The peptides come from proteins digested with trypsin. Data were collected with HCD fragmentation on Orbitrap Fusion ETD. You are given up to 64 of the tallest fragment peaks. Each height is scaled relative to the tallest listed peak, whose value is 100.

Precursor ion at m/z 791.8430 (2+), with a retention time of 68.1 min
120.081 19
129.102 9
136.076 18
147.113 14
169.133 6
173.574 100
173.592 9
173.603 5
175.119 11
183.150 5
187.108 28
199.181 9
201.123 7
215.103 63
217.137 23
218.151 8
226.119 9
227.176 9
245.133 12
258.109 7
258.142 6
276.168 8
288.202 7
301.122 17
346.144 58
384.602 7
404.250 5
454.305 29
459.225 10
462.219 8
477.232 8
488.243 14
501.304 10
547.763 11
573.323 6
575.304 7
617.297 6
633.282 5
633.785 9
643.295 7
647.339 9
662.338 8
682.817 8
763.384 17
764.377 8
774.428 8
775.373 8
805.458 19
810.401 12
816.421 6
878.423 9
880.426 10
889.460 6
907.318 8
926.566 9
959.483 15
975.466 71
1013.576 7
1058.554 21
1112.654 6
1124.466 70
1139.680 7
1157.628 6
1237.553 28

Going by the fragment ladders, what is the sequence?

Precursor: m/z 791.8430; charge: 2+; neutral mass: 1581.671 Da.

y ladder, read from the C-terminal end, beginning with water plus a proton (19.018):
y1 147.113: +128.095 = K
y2 218.151: +71.038 = A
y4 462.219: +244.068 = a gap consistent with D + E
y5 575.304: +113.085 = L/I
y6 662.338: +87.034 = S
y7 763.384: +101.046 = T
y8 878.423: +115.039 = D
y9 975.466: +97.043 = P
y10 1124.466: +149.000 = C(+45.99)
y11 1237.553: +113.087 = L/I
What remains between the final y ion and the whole peptide (MH+)? 345.13 = an unresolved gap

The b series is read from the N-terminus and starts from a proton (1.007):
b2 215.103: +214.096 = a gap consistent with D + V
b3 346.144: +131.041 = M
b4 459.225: +113.081 = L/I

Sequence with mass gaps: [214.096]MLC[Methylthio]PDTSL[244.068]AK. Any L could be I.

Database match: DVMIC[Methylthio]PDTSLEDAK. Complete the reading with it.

214.096 = DV (calculated 214.095)
244.068 = ED (calculated 244.070)
The whole peptide comes to 1581.672 Da, against 1581.671 measured.

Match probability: 0.99
Identified fragments:
- y1+, 147.113
- y2+, 218.151
- y4+, 462.219
- y5+, 575.304
- y6+, 662.338
- y7+, 763.384
- y8+, 878.423
- y9+, 975.466
- y9++, 488.243
- y10+, 1124.466
- y11+, 1237.553
- b2+, 215.103
- b3+, 346.144
- b4+, 459.225
- y1-H2O+, 129.102
- y2-NH3+, 201.123
- a2+, 187.108
- internal MI-CO, 217.137
- internal MI, 245.133
- internal PDTSLE, 643.295